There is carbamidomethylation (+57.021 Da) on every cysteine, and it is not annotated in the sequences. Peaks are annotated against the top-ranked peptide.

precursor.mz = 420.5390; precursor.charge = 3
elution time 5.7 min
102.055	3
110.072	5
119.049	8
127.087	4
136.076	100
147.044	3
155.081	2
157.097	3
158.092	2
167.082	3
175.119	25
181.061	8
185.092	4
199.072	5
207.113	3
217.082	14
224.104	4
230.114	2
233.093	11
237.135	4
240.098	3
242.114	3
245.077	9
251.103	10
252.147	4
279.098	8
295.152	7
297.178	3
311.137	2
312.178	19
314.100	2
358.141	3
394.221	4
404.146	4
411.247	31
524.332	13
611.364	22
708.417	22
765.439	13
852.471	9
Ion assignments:
y3: 411.247
y1: 175.119
y2: 312.178
b2: 233.093
y2-NH3: 295.152
Imm-H: 110.072
y3-NH3: 394.221
Imm-E: 102.055
y1-NH3: 158.092
Proposed peptide: TMMGIEWVHR (90%)
Mass error: +0.1 ppm; Precursor neutral mass: 1258.595 Da

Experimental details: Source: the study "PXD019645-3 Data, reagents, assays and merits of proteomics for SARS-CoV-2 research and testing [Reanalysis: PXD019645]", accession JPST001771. Recorded for this sample: material: cells. Digested with trypsin. MS/MS acquired on Orbitrap Fusion Lumos.